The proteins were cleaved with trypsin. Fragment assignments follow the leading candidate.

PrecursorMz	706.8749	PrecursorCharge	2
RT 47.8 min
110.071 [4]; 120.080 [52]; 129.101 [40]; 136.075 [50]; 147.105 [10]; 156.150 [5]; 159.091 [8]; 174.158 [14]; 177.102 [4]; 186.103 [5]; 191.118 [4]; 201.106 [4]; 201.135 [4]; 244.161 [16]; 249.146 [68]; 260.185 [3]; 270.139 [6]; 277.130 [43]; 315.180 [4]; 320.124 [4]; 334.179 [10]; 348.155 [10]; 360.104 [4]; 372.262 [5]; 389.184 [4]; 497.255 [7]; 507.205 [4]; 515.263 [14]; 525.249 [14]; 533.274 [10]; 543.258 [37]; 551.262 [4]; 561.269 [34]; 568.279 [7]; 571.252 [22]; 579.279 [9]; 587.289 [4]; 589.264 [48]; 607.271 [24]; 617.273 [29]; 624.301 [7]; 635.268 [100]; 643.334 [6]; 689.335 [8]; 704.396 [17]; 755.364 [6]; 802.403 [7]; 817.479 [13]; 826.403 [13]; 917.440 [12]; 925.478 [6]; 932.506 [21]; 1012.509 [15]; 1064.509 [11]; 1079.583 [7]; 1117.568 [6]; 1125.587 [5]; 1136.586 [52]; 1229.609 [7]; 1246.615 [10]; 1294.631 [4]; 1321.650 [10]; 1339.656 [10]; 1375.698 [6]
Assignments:
120.080 F immonium
136.075 Y immonium
320.124 GFD internal
334.179 b3
704.396 y6
817.479 y7
932.506 y8
1079.583 y9
1136.586 y10
Candidate peptides:
1. YLGFDLSTQQLK - favoured, 80%